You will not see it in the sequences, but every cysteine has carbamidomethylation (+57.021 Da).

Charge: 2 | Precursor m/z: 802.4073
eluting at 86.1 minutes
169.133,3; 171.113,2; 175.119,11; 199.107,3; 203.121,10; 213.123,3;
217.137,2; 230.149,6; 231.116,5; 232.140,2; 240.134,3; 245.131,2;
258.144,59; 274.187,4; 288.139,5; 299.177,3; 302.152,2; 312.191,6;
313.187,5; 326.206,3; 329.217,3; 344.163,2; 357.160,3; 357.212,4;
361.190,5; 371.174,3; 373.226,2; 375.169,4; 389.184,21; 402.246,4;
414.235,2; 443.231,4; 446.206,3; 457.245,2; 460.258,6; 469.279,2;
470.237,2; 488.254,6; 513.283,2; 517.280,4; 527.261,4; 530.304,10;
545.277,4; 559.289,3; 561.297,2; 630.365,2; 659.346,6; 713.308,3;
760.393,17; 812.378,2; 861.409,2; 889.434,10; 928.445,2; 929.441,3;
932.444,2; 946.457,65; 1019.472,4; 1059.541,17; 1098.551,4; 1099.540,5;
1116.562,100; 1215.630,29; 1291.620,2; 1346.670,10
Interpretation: SGIMVGLGETEQQVR [almost certain]
PTMs: none
Calculated monoisotopic mass: 1602.8036 Da
Precursor error: -2.2 ppm
Matched intensity: 84%
Backbone bonds with an ion: 12 of 14
Protein match: Lipoyl synthase (lipA, Q5LRM3)
Protein positions: 219-233
Organism: Ruegeria pomeroyi
Precursor neutral mass: 1602.800 Da
Residues the ladder does not order: S1-I3
Matched peaks: y1 at 175.12, y2 at 274.19, y3 at 402.25, y4 at 530.30, y5 at 659.35, y6 at 760.39, y7 at 889.43, y8 at 946.46, y9 at 1059.54, y10 at 1116.56, y11 at 1215.63, y12 at 1346.67, b3 at 258.14, b4 at 389.18, b5 at 488.25, b6 at 545.28, y8-H2O at 928.45, y10-H2O at 1098.55, y10-NH3 at 1099.54, b3-H2O at 240.13, b4-H2O at 371.17, b5-H2O at 470.24, b6-H2O at 527.26, a3 at 230.15, a4 at 361.19, a5 at 460.26, a6 at 517.28, int(GI) at 171.11, int(MV-CO) at 203.12, int(IM-CO) at 217.14, int(MV) at 231.12, int(IM) at 245.13, int(MVG) at 288.14, int(GIM) at 302.15, y8-H2O iso1 at 929.44

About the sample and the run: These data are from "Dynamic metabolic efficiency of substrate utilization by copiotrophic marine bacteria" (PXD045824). The study's record names Alteromonas macleodii and Ruegeria pomeroyi DSS-3. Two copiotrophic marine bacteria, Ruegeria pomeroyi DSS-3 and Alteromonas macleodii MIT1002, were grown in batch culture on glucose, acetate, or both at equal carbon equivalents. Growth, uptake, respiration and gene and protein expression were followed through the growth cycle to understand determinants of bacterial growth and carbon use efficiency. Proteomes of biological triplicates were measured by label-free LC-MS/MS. Recorded for this sample: strain: DSS-3; material: cells; medium: acetate. The enzyme used for digestion was trypsin. The mass spectrometer used for acquisition was Orbitrap Fusion.